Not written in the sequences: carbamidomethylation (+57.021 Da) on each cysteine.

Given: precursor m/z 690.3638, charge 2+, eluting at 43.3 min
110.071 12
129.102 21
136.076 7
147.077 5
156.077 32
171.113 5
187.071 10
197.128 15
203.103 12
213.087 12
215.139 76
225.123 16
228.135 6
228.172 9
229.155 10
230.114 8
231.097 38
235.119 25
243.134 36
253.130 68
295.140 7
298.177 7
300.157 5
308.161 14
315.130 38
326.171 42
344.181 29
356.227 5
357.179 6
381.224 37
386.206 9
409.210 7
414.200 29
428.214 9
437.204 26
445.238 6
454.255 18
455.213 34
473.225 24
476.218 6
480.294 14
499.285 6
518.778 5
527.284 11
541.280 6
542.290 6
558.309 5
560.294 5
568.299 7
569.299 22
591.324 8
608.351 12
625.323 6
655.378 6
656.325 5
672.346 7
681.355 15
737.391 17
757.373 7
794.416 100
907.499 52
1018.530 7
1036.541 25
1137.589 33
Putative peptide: ELTELGEQVKPH
How sure: 0.99
Could also be: none in contention
Modified residues: none | Formula: C60H98N16O21 | Calculated mass: 1378.7092 Da | Precursor mass error: +2.8 ppm | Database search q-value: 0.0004 | Source protein: Apolipoprotein A-Ib (apoa1b, A0A0R4IKF0) | Neutral mass: 1378.713 Da | Cleavage: one end was not made by the enzyme
Peak annotations:
110.071 12 imm(H)
129.102 21 ?
136.076 7 ?
147.077 5 ?
156.077 32 y1
171.113 5 internal LG
187.071 10 internal GE
197.128 15 ?
203.103 12 internal TE-CO
213.087 12 internal TE-H2O
215.139 76 a2
225.123 16 b2-H2O
228.135 6 internal QV
228.172 9 internal VK
229.155 10 ?
230.114 8 ?
231.097 38 internal TE
235.119 25 y2-H2O
243.134 36 b2
253.130 68 y2
295.140 7 ?
298.177 7 ?
300.157 5 internal ELG
308.161 14 ?
315.130 38 internal GEQ
326.171 42 b3-H2O
344.181 29 b3
356.227 5 internal QVK
357.179 6 internal EQV
381.224 37 y3
386.206 9 ?
409.210 7 ?
414.200 29 internal GEQV
428.214 9 internal LGEQ
437.204 26 ?
445.238 6 ?
454.255 18 y8++
455.213 34 b4-H2O
473.225 24 b4
476.218 6 ?
480.294 14 y4
499.285 6 ?
518.778 5 y9++
527.284 11 ?
541.280 6 ?
542.290 6 ?
558.309 5 ?
560.294 5 y10-H2O++
568.299 7 b5-H2O
569.299 22 y10++
591.324 8 y5-NH3
608.351 12 y5
625.323 6 b6-H2O
655.378 6 ?
656.325 5 ?
672.346 7 ?
681.355 15 precursor-H2O++
737.391 17 y6
757.373 7 ?
794.416 100 y7
907.499 52 y8
1018.530 7 y9-H2O
1036.541 25 y9
1137.589 33 y10

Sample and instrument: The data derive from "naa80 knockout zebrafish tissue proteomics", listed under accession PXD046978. The sample was taken from Danio rerio. Zebrafish carrying CRISPR knockout alleles of naa80, the actin N-terminal acetyltransferase, were used to test whether Naa80 acetylates actins in vivo. Skeletal muscle, heart and gut from wild-type, heterozygous and homozygous (two allele) adult fish were analysed by shotgun proteomics to read actin N-terminal acetylation status. Protease for the digest: trypsin. Mass spectrometer Orbitrap Exploris 480, fragmentation HCD.